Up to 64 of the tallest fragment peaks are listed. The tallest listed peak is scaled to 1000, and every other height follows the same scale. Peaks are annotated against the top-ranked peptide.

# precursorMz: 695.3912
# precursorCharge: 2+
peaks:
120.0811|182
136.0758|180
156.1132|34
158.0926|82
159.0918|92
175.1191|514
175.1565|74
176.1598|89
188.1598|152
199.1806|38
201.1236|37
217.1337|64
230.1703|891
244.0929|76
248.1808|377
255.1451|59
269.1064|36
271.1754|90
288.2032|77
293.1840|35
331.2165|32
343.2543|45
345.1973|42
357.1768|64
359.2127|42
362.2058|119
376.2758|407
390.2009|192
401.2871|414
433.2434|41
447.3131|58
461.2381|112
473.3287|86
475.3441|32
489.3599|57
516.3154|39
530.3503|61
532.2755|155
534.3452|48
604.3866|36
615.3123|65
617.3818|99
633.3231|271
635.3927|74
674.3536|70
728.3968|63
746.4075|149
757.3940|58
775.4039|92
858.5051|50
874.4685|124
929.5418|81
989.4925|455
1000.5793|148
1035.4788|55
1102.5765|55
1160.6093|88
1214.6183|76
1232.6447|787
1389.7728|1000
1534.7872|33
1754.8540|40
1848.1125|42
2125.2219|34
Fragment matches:
158.0926,y1-NH3
175.1191,y1
230.1703,cleaved tag
271.1754,y2-NH3
288.2032,y2
357.1768,int. LQD
362.2058,a1
390.2009,b1
401.2871,y3
433.2434,a2
461.2381,b2
516.3154,y4
532.2755,b3
615.3123,b4-H2O
633.3231,b4
728.3968,b5-H2O
746.4075,b5
858.5051,y7
874.4685,b6
929.5418,y8
989.4925,b7
1000.5793,y9
1102.5765,b8
1389.7728,p
Peptide: (tmt)-C(cam)AATLQDIIR
How sure: near certain
Formula: C56[13C]4H105N16[15N]O18S
Theoretical neutral mass: 1388.7649 Da
Mass error: +2.1 ppm
Intensity explained: 57%
Observed mass: 1388.768 Da
Cleavage: one end was not made by the enzyme

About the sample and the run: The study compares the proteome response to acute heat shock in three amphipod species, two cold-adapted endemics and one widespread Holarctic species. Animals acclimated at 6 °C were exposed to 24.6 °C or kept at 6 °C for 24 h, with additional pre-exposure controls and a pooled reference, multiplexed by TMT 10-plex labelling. Sample conditions: organism: Eulimnogammarus verrucosus; material: whole body; mixed conditions: heat shock (24.6 °C, 24 h), control 6 °C before and after exposition, pooled reference. Cleavage enzyme: trypsin. Analysis was carried out on Q Exactive. Fragment m/z values are singly charged equivalents where a charge could be assigned, and as recorded otherwise.